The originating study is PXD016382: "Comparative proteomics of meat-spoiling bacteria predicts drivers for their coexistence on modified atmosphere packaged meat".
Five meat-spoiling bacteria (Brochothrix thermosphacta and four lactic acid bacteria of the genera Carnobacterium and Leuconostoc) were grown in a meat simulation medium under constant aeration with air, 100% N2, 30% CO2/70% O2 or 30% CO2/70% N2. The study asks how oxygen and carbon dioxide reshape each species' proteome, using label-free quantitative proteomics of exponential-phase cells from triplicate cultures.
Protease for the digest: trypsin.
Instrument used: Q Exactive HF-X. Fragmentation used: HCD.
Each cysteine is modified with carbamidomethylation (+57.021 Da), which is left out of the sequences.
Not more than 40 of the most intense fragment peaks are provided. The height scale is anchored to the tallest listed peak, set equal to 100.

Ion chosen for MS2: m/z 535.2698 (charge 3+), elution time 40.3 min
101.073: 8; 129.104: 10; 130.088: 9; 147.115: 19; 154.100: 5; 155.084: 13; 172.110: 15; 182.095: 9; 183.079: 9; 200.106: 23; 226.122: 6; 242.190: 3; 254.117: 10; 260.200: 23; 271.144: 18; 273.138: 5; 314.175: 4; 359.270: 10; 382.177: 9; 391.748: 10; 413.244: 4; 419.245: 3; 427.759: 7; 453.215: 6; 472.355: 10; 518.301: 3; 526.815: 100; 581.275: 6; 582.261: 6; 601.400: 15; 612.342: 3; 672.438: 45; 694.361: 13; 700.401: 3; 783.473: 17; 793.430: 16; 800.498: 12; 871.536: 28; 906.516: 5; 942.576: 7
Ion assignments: 273.138 [a2]
Match: NWSQEEIDGIKER
Conf.: weak
Lower-ranked matches: none in contention
Measured neutral mass: 1602.788 Da